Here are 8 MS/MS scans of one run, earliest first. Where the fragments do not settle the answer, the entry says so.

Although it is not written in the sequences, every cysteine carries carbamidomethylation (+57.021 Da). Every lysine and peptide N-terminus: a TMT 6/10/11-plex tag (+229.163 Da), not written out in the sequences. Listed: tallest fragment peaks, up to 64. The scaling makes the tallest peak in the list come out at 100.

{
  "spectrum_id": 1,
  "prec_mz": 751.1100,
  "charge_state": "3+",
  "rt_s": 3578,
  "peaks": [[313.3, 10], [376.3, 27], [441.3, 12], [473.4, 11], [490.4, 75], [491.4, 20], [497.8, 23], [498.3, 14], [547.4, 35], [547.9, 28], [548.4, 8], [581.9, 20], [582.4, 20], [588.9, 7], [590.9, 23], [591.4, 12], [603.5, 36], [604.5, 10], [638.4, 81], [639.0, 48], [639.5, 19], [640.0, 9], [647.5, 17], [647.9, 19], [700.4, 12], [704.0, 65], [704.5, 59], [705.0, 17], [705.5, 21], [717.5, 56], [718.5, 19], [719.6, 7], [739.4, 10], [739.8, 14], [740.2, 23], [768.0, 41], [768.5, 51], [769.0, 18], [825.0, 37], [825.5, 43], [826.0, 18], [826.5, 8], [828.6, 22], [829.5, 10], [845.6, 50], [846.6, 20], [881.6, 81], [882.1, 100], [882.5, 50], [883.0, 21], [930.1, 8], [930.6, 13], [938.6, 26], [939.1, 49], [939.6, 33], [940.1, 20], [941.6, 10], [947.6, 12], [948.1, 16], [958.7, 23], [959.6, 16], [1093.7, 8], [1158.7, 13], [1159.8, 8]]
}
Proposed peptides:
#1 INN[Deamidated]THALVSLLQNLNK, 0.55
#2 IN[Deamidated]NTHALVSLLQNLNK, 0.40
The site of the modification is ambiguous.
Interpreted peaks (best match): {"376.3": "y1", "441.3": "b6^2+", "473.4": "y2-17", "490.4": "y2", "491.4": "y2 isotope", "497.8": "b7^2+", "547.4": "b8^2+", "581.9": "b9-18^2+", "590.9": "b9^2+", "603.5": "y3", "604.5": "y3 isotope", "638.4": "b10-18^2+", "647.5": "b10^2+", "704.0": "b11^2+", "717.5": "y4", "718.5": "y4 isotope", "768.0": "b12^2+", "825.0": "b13^2+", "828.6": "y5-17", "829.5": "y5-17 isotope", "845.6": "y5", "846.6": "y5 isotope", "881.6": "b6 or b14^2+", "938.6": "b15^2+", "941.6": "y6-17", "958.7": "y6", "959.6": "y6 isotope", "1093.7": "b8", "1158.7": "y8", "1159.8": "y8 isotope"}

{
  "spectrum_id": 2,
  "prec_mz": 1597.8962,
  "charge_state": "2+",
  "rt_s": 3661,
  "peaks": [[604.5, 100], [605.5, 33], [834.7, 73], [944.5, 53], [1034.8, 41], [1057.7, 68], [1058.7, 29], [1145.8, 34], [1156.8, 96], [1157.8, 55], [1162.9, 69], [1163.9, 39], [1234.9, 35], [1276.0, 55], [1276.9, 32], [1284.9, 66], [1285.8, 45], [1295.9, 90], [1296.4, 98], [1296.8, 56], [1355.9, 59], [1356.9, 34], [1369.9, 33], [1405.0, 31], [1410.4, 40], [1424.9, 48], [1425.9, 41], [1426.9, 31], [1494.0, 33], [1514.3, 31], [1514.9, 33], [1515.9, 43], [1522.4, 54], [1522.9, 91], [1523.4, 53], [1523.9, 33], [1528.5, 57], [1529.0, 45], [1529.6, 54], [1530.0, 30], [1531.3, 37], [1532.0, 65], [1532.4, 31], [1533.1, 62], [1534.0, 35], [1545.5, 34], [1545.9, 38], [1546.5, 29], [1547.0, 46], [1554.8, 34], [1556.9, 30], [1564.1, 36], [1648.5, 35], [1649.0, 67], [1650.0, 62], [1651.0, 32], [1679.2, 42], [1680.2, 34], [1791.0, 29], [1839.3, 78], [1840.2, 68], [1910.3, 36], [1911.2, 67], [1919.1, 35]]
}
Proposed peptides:
#1 NLFPENLVQACFQQIQ[Deamidated]TVTKK, 0.50
#2 NLFPENLVQACFQQIQTVTKK via the M+1 peak, 0.15
#3 NLFPENLVQACFQQ[Deamidated]IQTVTKK, 0.10
#4 N[Deamidated]LFPENLVQACFQQIQTVTKK, 0.05
#5 another sequence or form, 0.20
Either deamidation, or the instrument picked a heavier isotope.
Interpreted peaks (best match): {"604.5": "b3", "605.5": "b3 isotope", "834.7": "y3", "944.5": "b6", "1034.8": "y5", "1057.7": "b7", "1058.7": "b7 isotope", "1156.8": "b8", "1157.8": "b8 isotope", "1163.9": "y6", "1276.9": "y7", "1284.9": "b9", "1285.8": "b9 isotope", "1296.4": "y18^2+", "1355.9": "b10", "1356.9": "b10 isotope", "1369.9": "y19^2+", "1405.0": "y8", "1515.9": "b11", "1533.1": "y9", "1534.0": "y9 isotope", "1791.0": "b13", "1911.2": "y12", "1919.1": "b14"}

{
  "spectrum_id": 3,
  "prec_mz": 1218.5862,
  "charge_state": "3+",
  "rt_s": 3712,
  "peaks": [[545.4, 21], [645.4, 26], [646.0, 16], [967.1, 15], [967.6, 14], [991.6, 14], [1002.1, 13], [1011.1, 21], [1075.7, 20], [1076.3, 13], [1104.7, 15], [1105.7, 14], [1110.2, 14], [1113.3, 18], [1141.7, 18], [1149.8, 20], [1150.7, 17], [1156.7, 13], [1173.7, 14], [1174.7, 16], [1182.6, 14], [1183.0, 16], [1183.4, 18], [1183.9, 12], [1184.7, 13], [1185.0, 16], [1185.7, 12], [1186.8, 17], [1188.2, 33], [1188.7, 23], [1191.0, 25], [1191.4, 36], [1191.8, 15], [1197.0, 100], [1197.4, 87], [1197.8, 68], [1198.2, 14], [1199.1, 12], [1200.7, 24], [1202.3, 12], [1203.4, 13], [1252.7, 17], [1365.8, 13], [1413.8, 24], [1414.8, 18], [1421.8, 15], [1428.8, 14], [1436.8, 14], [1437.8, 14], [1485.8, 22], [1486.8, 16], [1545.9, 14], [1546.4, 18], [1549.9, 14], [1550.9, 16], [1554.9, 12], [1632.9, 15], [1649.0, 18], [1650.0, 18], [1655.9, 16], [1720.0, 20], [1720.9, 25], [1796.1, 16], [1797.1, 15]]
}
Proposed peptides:
#1 LSDQCTGLQ[Deamidated]GFLVFHSFGGGTGSGFTSLLM[Oxidation]ER via the M+1 peak, 0.45
#2 LSDQ[Deamidated]CTGLQGFLVFHSFGGGTGSGFTSLLM[Oxidation]ER via the M+1 peak, 0.15
#3 another sequence or form, 0.40
Interpreted peaks (best match): {"545.4": "b3", "967.6": "b15^2+", "991.6": "b7", "1011.1": "b16^2+", "1104.7": "b8", "1113.3": "b18^2+", "1141.7": "b19^2+", "1156.7": "y10", "1428.8": "y14", "1485.8": "y15", "1486.8": "y15 isotope", "1550.9": "b12", "1554.9": "y29^2+", "1632.9": "y16", "1655.9": "y31^2+", "1720.0": "y17", "1720.9": "y17 isotope"}

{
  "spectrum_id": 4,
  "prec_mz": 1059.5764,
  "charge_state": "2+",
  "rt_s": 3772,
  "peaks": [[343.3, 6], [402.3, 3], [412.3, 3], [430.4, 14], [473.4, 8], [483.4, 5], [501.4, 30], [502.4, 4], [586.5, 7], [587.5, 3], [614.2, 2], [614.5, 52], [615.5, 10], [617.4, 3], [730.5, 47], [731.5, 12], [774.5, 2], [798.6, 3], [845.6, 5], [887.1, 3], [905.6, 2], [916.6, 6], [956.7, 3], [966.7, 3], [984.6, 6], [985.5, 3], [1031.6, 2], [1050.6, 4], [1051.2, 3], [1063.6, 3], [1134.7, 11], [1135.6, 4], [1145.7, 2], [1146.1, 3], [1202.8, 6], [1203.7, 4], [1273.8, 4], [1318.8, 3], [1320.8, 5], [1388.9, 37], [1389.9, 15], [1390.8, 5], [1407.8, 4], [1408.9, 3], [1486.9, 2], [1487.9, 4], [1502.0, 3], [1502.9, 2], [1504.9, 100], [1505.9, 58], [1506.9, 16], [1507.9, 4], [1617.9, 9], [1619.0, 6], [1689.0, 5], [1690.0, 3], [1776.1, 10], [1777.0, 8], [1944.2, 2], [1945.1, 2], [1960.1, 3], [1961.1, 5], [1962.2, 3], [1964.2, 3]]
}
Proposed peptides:
#1 LSALPSWAFAN[Deamidated]LSNLQR, 0.99
Interpreted peaks: {"343.3": "b1", "402.3": "a2", "412.3": "b2-18", "430.4": "b2", "473.4": "a3", "483.4": "b3-18", "501.4": "b3", "502.4": "b3 isotope", "586.5": "a4", "614.5": "b4", "615.5": "b4 isotope", "617.4": "y5", "730.5": "y6", "731.5": "y6 isotope", "798.6": "b6", "845.6": "y7", "916.6": "y8", "956.7": "a7", "966.7": "b7-18", "984.6": "b7", "985.5": "b7 isotope", "1050.6": "precursor-18^2+", "1063.6": "y9", "1134.7": "y10", "1135.6": "y10 isotope", "1202.8": "b9", "1203.7": "b9 isotope", "1273.8": "b10", "1320.8": "y11", "1388.9": "b11", "1389.9": "b11 isotope", "1407.8": "y12", "1408.9": "y12 isotope", "1486.9": "y13-18", "1487.9": "y13-17", "1502.0": "b12", "1502.9": "b12 isotope", "1504.9": "y13", "1505.9": "y13 isotope", "1617.9": "y14", "1619.0": "y14 isotope", "1689.0": "y15", "1690.0": "y15 isotope", "1776.1": "y16", "1777.0": "y16 isotope", "1944.2": "b16", "1945.1": "b16 isotope"}

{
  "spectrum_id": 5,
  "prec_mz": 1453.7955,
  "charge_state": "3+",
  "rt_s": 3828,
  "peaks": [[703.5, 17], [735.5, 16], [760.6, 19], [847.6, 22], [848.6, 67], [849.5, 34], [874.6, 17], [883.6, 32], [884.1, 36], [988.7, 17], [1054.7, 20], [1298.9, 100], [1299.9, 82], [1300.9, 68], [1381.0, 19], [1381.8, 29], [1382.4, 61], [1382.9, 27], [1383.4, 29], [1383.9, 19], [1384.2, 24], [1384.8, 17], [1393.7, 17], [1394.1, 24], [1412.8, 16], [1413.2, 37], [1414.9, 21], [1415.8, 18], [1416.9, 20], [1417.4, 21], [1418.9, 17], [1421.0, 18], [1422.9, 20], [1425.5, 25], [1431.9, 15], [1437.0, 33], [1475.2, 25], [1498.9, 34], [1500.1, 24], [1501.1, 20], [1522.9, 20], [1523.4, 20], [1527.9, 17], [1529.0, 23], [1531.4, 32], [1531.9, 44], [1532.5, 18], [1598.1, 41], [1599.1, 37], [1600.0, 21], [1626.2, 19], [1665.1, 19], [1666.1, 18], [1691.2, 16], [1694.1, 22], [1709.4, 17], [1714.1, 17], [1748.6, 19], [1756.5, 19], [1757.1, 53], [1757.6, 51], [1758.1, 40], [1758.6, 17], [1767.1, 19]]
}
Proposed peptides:
#1 N[Deamidated]SFGVIPSTPLAIHTPLMPN[Deamidated]QSIDVSLPLNTLGPVMK, 0.45
#2 N[Deamidated]SFGVIPSTPLAIHTPLMPNQ[Deamidated]SIDVSLPLNTLGPVMK, 0.20
#3 N[Deamidated]SFGVIPSTPLAIHTPLMPNQSIDVSLPLN[Deamidated]TLGPVMK, 0.15
#4 another sequence or form, 0.20
The site of the modification is ambiguous.
Interpreted peaks (best match): {"703.5": "y4", "735.5": "b5", "760.6": "y5", "848.6": "b6", "849.5": "b6 isotope", "883.6": "b15^2+", "988.7": "b17^2+", "1298.9": "y10", "1299.9": "y10 isotope", "1381.8": "b24^2+", "1414.9": "b12", "1415.8": "b12 isotope", "1416.9": "y24^2+", "1475.2": "b26^2+", "1498.9": "y12", "1500.1": "y12 isotope", "1527.9": "b13", "1531.4": "b27^2+", "1598.1": "y13", "1599.1": "y13 isotope", "1756.5": "y31^2+"}

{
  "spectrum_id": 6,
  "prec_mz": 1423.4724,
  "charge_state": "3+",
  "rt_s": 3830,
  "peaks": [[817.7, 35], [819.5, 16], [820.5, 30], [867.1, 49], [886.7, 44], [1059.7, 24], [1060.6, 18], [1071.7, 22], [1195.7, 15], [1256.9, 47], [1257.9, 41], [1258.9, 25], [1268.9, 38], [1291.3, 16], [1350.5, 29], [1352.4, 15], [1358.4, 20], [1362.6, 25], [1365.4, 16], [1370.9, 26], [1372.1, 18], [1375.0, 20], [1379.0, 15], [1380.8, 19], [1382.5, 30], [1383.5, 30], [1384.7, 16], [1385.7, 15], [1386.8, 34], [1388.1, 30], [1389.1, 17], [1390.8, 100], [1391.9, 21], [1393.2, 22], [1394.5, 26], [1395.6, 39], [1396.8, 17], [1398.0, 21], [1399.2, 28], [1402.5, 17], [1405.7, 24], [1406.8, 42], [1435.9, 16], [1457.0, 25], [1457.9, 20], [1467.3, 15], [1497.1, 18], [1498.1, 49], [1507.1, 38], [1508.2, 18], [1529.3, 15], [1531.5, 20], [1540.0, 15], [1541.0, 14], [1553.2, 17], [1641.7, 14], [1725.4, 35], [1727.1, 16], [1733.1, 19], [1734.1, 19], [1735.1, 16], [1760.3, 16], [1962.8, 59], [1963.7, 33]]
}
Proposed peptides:
#1 N[Deamidated]SFGLAPAAPLQVHVPLSPN[Deamidated]QTVEISLPLNTVGSVLK, 0.30
#2 N[Deamidated]SFGLAPAAPLQVHVPLSPNQ[Deamidated]TVEISLPLNTVGSVLK, 0.15
#3 N[Deamidated]SFGLAPAAPLQVHVPLSPNQTVEISLPLN[Deamidated]TVGSVLK, 0.10
#4 another sequence or form, 0.45
The site of the modification is ambiguous.
Interpreted peaks (best match): {"817.7": "b14^2+", "820.5": "b6", "867.1": "b15^2+", "1059.7": "b9", "1060.6": "b9 isotope", "1071.7": "y18^2+", "1256.9": "y10", "1257.9": "y10 isotope", "1268.9": "y22^2+", "1350.5": "b24^2+", "1380.8": "b12-17", "1386.8": "y24^2+", "1398.0": "b12 or b25-18^2+", "1406.8": "b25^2+", "1457.0": "y12", "1457.9": "y12 isotope", "1498.1": "b27-18^2+", "1507.1": "b27^2+", "1725.4": "y31^2+", "1733.1": "b15", "1734.1": "b15 isotope", "1962.8": "y36^2+"}

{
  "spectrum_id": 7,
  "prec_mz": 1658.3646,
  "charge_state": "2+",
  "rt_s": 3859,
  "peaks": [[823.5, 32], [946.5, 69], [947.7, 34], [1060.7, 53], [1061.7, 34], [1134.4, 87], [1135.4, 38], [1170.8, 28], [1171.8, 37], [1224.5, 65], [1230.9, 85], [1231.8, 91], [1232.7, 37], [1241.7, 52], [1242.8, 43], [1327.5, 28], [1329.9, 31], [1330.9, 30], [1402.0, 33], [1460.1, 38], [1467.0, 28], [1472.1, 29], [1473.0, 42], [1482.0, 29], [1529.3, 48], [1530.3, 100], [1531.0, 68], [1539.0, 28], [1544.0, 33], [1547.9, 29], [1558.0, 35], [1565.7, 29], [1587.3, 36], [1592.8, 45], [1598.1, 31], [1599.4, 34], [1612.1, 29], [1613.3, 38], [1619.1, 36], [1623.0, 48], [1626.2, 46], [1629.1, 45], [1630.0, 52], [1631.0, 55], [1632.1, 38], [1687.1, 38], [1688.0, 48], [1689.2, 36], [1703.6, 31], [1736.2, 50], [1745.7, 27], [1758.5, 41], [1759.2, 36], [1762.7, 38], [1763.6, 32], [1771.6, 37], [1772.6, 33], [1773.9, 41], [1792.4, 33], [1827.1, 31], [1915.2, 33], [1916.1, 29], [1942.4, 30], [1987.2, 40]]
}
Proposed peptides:
#1 SPFYVSFLAGCVAGSAAAVAVN[Deamidated]PCDVVK, 0.65
#2 SPFYVSFLAGCVAGSAAAVAVNPCDVVK via the M+1 peak, 0.15
#3 another sequence or form, 0.20
Either deamidation, or the instrument picked a heavier isotope.
Interpreted peaks (best match): {"823.5": "b5", "946.5": "y6", "947.7": "y6 isotope", "1170.8": "b8", "1231.8": "y9", "1232.7": "y9 isotope", "1241.7": "b9", "1242.8": "b9 isotope", "1402.0": "y11", "1473.0": "y12", "1544.0": "y13", "1558.0": "b12", "1631.0": "y14", "1632.1": "y14 isotope", "1688.0": "y15", "1759.2": "y16", "1915.2": "b17", "1916.1": "b17 isotope"}

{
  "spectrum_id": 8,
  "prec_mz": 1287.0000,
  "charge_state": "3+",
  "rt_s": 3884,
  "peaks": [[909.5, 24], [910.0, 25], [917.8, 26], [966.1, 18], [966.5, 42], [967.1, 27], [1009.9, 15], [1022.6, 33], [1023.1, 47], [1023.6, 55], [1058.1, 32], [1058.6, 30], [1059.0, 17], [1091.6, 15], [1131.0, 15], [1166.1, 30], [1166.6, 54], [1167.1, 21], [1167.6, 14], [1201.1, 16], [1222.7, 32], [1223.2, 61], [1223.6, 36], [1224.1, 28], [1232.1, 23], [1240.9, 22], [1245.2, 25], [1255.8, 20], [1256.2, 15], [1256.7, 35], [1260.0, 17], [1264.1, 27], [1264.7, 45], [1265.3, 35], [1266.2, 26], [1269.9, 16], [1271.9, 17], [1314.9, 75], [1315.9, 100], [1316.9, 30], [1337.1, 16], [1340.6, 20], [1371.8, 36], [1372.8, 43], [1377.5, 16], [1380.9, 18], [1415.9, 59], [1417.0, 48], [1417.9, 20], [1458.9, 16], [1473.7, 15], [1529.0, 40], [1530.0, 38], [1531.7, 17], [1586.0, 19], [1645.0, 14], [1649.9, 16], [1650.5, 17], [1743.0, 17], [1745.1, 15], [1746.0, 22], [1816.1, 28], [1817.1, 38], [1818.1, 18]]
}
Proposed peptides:
#1 ICTLVHTAMDSPM[Oxidation]DLIATN[Deamidated]ITPTEALLQWK, 0.45
#2 ICTLVHTAM[Oxidation]DSPMDLIATN[Deamidated]ITPTEALLQWK, 0.10
#3 another sequence or form, 0.45
The site of the modification is ambiguous.
Interpreted peaks (best match): {"909.5": "b14^2+", "966.1": "b15^2+", "1022.6": "b16^2+", "1058.1": "b17^2+", "1166.1": "b19^2+", "1222.7": "b20^2+", "1256.7": "b9", "1314.9": "y9", "1371.8": "b10", "1415.9": "y10", "1417.0": "y10 isotope", "1458.9": "b11", "1529.0": "y11", "1530.0": "y11 isotope", "1745.1": "y13", "1816.1": "y14", "1817.1": "y14 isotope"}

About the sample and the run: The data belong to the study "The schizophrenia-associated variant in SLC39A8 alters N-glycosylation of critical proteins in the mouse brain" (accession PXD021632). The sample is from Mus musculus. Sample details: material: cerebral cortex; time: adult; extract: N-glycopeptides (HILIC and multi-lectin enrichment, PNGase F deglycosylated); fraction: 15. Digestion of the proteins employed trypsin. MS instrument: Orbitrap Fusion Lumos | fragmentation: CID. Fragment tolerance: 0.5 m/z.